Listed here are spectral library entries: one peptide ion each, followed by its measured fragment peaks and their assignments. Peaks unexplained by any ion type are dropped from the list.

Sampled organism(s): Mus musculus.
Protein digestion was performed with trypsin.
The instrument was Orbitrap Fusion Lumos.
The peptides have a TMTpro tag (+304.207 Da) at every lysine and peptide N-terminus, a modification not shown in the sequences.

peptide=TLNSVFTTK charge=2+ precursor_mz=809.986
451.320 = 100.00% <y1> | 305.214 = 93.76% <intact tag>
406.262 = 66.42% <b1> | 653.415 = 39.00% <y3>
819.489 = 38.77% <b5> | 800.484 = 38.15% <y4>
519.346 = 37.63% <b2> | 552.367 = 36.39% <y2>
633.389 = 27.14% <b3> | 966.556 = 21.97% <b6>
899.551 = 13.84% <y5> | 791.490 = 12.66% <a5>
ID confidence: 0.99

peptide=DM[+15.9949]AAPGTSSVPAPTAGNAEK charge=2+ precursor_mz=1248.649
645.352 = 100.00% <b4-CH4SO> | 1259.690 = 95.41% <y10>
1091.599 = 85.11% <y8> | 709.351 = 72.41% <b4>
420.241 = 54.39% <b1> | 451.320 = 47.46% <y1>
638.313 = 38.23% <b3> | 574.315 = 37.43% <b3-CH4SO>
822.463 = 30.71% <y5> | 651.399 = 28.98% <y3>
1173.607 = 22.07% <b10-CH4SO> | 305.214 = 21.31% <intact tag>
580.361 = 21.20% <y2> | 681.353 = 18.24% <a4>
893.500 = 14.79% <y6> | 610.317 = 14.43% <a3>
1074.545 = 14.27% <b9-CH4SO> | 1237.603 = 14.22% <b10>
503.277 = 13.75% <b2-CH4SO> | 1138.536 = 13.02% <b9>
392.246 = 13.01% <a1> | 567.276 = 11.05% <b2>
1120.530 = 11.00% <b9-H2O> | 1209.603 = 9.74% <a10>
1162.641 = 9.61% <y9> | 765.440 = 9.56% <y4>
994.555 = 8.26% <y7> | 1219.592 = 7.11% <b10-H2O>
ID confidence: 0.99